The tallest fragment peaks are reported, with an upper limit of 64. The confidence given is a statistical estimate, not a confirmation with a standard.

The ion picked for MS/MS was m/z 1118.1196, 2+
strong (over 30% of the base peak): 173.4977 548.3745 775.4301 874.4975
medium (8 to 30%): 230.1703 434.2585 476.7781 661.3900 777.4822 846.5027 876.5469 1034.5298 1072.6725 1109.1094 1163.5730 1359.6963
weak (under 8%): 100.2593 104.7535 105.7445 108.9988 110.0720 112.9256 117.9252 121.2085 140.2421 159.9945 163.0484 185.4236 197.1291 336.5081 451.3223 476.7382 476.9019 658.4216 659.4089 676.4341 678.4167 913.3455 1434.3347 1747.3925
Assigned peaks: y1 at 451.3223, y2 at 548.3745, y3 at 676.4341, y4 at 777.4822, y5 at 876.5469, y7 at 1072.6725, b1 at 434.2585, b3 at 661.3900, b4 at 775.4301, b5 at 874.4975, b6 at 1034.5298, b7 at 1163.5730, b9 at 1359.6963, y3-H2O at 658.4216, y3-NH3 at 659.4089, a5 at 846.5027, prec-H2O^2 at 1109.1094, internal PV at 197.1291
Assignment: (tmtpro)-ELNNVC(cam)EPVVTQPK(tmtpro), 0.99
Modifications: a TMTpro tag on the N-terminus, carbamidomethylation on C6 and a TMTpro tag on K14
Theoretical neutral mass: 2234.2226 Da
Share of listed intensity explained: 65%
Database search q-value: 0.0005
Residues whose order the peaks leave open: L2-N3, P8-V9

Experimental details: Biological source: Mus musculus. Proteolysis was carried out with trypsin. Data were collected with HCD fragmentation on Orbitrap Fusion.